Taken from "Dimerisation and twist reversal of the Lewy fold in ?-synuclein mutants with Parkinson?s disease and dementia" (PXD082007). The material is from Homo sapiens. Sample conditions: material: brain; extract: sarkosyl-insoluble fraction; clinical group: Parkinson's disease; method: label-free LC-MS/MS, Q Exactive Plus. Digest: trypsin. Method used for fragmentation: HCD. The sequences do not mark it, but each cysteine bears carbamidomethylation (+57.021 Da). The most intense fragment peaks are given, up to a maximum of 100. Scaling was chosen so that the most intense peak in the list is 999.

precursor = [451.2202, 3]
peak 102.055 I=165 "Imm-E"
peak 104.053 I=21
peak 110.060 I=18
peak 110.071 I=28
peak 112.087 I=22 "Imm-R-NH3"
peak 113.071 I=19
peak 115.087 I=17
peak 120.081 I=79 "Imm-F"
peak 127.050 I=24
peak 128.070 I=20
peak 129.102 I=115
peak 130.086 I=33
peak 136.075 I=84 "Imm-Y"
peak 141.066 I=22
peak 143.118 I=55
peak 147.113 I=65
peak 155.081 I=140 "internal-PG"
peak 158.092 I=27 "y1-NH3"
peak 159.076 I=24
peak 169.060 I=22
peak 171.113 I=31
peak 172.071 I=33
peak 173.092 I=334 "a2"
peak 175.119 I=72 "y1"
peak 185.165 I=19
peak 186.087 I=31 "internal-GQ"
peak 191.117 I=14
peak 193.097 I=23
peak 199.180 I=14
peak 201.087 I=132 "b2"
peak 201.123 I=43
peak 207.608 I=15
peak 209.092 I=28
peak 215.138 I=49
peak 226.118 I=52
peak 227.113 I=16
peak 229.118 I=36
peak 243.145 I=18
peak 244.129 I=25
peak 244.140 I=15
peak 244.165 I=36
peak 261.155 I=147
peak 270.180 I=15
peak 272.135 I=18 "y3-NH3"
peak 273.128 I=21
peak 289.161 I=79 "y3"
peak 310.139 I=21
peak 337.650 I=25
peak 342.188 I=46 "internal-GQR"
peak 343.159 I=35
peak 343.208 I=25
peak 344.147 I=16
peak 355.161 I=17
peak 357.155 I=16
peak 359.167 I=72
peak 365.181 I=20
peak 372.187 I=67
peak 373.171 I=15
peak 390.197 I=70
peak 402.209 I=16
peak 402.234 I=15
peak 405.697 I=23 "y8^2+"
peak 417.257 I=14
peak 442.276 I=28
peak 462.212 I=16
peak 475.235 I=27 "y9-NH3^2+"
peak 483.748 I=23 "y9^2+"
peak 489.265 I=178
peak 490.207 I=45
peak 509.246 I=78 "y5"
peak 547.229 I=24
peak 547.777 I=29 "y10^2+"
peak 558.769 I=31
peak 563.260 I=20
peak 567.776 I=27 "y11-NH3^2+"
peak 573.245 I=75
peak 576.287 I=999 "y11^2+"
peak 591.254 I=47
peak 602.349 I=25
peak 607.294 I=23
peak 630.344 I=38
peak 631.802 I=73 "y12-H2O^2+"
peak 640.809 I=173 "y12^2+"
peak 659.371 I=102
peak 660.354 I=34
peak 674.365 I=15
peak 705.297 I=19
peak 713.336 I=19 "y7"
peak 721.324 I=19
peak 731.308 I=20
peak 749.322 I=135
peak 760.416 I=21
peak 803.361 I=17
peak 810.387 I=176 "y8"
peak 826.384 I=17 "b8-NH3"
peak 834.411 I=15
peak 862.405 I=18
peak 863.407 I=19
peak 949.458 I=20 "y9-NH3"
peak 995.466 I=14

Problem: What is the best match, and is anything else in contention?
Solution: AEGQRPGFGYGGR
Chance of being right: 99%

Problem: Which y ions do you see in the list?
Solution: y1, y3, y5, y7, y8, y9, y10, y11 and y12.

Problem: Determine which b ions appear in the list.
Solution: b2.

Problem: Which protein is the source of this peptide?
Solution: Myelin basic protein (MBP, P02686), residues 252 to 264.

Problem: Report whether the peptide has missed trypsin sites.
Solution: There are none.